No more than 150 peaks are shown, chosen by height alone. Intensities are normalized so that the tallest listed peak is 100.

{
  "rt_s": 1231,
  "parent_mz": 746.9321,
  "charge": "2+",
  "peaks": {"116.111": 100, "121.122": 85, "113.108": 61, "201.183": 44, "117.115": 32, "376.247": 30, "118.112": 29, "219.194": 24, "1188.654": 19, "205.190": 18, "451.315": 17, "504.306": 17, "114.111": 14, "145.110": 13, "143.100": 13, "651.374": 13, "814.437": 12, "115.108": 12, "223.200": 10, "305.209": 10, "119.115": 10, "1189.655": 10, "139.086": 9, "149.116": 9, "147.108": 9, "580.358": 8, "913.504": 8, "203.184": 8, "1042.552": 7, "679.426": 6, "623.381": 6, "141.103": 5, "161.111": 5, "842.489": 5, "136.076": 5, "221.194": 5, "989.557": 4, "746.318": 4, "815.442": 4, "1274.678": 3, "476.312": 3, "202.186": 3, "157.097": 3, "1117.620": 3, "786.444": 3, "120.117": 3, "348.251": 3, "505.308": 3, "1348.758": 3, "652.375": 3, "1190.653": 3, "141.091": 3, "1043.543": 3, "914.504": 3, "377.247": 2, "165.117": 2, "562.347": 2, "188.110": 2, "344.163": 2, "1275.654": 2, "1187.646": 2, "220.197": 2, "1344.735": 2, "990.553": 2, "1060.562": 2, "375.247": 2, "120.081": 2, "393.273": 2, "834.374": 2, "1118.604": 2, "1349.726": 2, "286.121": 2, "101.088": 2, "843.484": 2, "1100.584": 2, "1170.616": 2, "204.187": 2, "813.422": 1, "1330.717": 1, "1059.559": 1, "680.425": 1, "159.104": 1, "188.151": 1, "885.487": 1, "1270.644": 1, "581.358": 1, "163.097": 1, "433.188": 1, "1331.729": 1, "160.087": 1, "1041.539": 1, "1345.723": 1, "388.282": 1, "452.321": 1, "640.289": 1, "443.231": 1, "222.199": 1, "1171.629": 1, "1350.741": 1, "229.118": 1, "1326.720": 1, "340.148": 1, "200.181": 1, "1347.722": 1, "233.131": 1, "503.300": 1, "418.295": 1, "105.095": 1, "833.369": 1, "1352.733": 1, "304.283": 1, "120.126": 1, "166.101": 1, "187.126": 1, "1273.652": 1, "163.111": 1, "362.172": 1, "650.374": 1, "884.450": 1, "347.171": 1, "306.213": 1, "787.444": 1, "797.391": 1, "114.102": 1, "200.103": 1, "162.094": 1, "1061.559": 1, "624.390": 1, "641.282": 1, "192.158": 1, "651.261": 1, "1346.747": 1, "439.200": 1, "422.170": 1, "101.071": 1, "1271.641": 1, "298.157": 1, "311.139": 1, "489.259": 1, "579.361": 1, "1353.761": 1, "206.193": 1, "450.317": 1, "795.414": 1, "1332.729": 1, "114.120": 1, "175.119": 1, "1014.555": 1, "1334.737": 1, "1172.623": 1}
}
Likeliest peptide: (itraq8)-AQFYVEK(itraq8)
Confidence in the match: very strong
Modified residues: an iTRAQ 8-plex tag on the N-terminus and an iTRAQ 8-plex tag on K7; Calculated monoisotopic mass: 1491.8547 Da; Precursor error: -3.4 ppm; Share of listed intensity explained: 63%; Bond coverage: 6 of 6; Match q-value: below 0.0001; Measured neutral mass: 1491.850 Da; Order not fixed by the main ion series: none
Fragment ions: 101.071 Q immonium, 113.108 reporter ion, 114.102 reporter ion, 114.111 reporter ion, 114.120 reporter ion, 115.108 reporter ion, 116.111 reporter ion, 117.115 reporter ion, 118.112 reporter ion, 119.115 reporter ion, 120.117 reporter ion, 121.122 reporter ion, 136.076 Y immonium, 305.209 tag ion, 306.213 tag ion M+1, 348.251 a1, 376.247 b1, 377.247 b1 M+1, 451.315 y1, 452.321 y1 M+1, 476.312 a2, 504.306 b2, 505.308 b2 M+1, 562.347 y2-H2O, 580.358 y2, 581.358 y2 M+1, 623.381 a3, 624.390 a3 M+1, 651.374 b3, 652.375 b3 M+1, 679.426 y3, 680.425 y3 M+1, 786.444 a4, 787.444 a4 M+1, 814.437 b4, 815.442 b4 M+1, 842.489 y4, 913.504 b5, 914.504 b5 M+1, 989.557 y5, 990.553 y5 M+1, 1014.555 a6, 1042.552 b6, 1100.584 y6-NH3, 1117.620 y6

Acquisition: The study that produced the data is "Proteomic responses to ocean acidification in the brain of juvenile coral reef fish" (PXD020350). The sample was prepared from Acanthochromis polyacanthus. Sample conditions: material: whole brain; time: juvenile, 5 weeks old; extract: protein, tryptic peptides, SCX fractionated; mixed channels: control and elevated CO2 (short-term, long-term, inter-generational) for sensitive and tolerant parental phenotypes. The protease here was trypsin. Spectra from Q Exactive HF.